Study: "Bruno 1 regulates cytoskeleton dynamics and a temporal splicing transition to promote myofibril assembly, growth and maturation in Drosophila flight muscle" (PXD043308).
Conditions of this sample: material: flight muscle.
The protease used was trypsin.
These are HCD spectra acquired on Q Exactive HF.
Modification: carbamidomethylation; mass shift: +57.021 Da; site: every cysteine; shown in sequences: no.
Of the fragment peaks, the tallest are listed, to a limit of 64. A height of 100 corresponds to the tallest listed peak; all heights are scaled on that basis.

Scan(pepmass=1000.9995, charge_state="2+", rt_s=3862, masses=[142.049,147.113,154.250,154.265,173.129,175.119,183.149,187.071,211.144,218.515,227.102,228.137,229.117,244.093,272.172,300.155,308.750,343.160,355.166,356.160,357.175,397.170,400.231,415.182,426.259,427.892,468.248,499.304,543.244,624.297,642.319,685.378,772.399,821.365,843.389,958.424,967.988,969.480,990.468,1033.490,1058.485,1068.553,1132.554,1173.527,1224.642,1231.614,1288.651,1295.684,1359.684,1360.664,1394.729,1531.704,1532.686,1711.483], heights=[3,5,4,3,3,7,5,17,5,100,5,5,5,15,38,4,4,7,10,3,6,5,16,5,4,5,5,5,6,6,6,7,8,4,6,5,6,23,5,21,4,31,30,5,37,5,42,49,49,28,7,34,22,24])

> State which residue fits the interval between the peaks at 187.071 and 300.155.
The two peaks differ by 113.084; this matches leucine or isoleucine (L/I), residue mass 113.084.

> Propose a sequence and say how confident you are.
GEIDQVAGVVNM[Oxidation]SWVQPR (firm, 99%)

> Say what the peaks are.
ion	m/z
y1	175.119
y2	272.172
y3	400.231
y4	499.304
y5	685.378
y6	772.399
y8	1033.490
y9	1132.554
y10	1231.614
y11	1288.651
y12	1359.684
b2	187.071
b3	300.155
b4	415.182
b5	543.244
b6	642.319
y9-CH4SO	1068.553
y11-CH4SO	1224.642
y12-CH4SO	1295.684
b4-H2O	397.170
b6-H2O	624.297
int. DQV	343.160
int. IDQ	357.175

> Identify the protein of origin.
26S proteasome non-ATPase regulatory subunit 13 (Rpn9, Q7KMP8), residues 327 to 344 (other genes whose proteins hold it: 1).

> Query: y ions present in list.
y1, y2, y3, y4, y5, y6, y8, y9, y10, y11 and y12.

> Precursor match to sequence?
From the calculated m/z, 1000.9966, an error of +2.9 ppm follows.